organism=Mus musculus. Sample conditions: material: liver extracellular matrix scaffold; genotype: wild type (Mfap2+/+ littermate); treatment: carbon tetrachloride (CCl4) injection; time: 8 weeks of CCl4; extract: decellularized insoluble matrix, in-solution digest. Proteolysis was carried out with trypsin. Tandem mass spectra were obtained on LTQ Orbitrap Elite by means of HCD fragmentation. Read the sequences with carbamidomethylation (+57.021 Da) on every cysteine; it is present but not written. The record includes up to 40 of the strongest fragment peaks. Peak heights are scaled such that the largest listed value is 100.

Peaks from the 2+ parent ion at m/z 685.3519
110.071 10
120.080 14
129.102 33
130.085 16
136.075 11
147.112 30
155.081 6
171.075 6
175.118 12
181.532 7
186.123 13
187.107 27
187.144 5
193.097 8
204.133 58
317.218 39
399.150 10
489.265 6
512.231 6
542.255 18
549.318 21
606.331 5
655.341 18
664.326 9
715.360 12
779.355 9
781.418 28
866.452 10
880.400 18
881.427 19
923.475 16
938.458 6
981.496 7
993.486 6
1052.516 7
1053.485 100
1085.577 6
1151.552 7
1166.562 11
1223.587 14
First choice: (+27.99)-EDLRLPEGDLGK - moderate
Neutral mass: 1368.689 Da
Matched peaks:
110.071 10 none
120.080 14 none
129.102 33 y1-H2O
130.085 16 y1-NH3
136.075 11 none
147.112 30 y1
155.081 6 none
171.075 6 none
175.118 12 none
181.532 7 none
186.123 13 y2-H2O
187.107 27 y2-NH3
187.144 5 none
193.097 8 none
204.133 58 y2
317.218 39 y3
399.150 10 int. PEGD
489.265 6 y5
512.231 6 int. PEGDL
542.255 18 b4
549.318 21 y10++
606.331 5 none
655.341 18 b5
664.326 9 none
715.360 12 y7
779.355 9 none
781.418 28 none
866.452 10 none
880.400 18 none
881.427 19 b7
923.475 16 none
938.458 6 b8
981.496 7 none
993.486 6 none
1052.516 7 none
1053.485 100 b9
1085.577 6 none
1151.552 7 none
1166.562 11 b10
1223.587 14 b11